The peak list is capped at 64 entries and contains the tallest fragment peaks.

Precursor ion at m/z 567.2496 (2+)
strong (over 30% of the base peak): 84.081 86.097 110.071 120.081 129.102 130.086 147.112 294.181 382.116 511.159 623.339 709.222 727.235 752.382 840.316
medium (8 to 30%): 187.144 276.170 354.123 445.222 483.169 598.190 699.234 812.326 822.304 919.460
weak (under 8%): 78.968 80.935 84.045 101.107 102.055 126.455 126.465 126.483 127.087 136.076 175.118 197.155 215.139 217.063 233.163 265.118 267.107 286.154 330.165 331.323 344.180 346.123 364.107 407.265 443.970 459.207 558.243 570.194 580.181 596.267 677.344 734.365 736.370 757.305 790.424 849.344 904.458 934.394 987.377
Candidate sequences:
* C[+39.9949]THESEIFK (75%)
Peak labels:
  147.11 y1
  294.18 y2
  407.27 y3
  623.34 y5
  752.38 y6
  445.22 y7++
  382.12 b3
  511.16 b4
  598.19 b5
  727.24 b6
  840.32 b7
  987.38 b8
  129.10 y1-H2O
  130.09 y1-NH3
  276.17 y2-H2O
  734.37 y6-H2O
  364.11 b3-H2O
  580.18 b5-H2O
  709.22 b6-H2O
  822.30 b7-H2O
  217.06 a2
  354.12 a3
  570.19 a5
  699.23 a6
  812.33 a7
  558.24 parent-H2O++
  267.11 int(HE)
  330.17 int(SEI)
  346.12 int(ESE)
  459.21 int(ESEI)
  84.05 imm(E-H2O)
  84.08 imm(K-NH3)
  86.10 imm(L/I)
  101.11 imm(K)
  102.06 imm(E)
  110.07 imm(H)
  120.08 imm(F)

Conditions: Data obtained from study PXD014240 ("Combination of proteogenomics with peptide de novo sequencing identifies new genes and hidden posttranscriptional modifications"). Species: Sordaria macrospora. Sample details: strain: R19027 (wild type); genotype: wild type; genome: PRJNA391581; material: mycelium; time: 7 days; medium: BMM liquid medium; method: trypsin digestion, pH 8. The proteins had been digested by trypsin.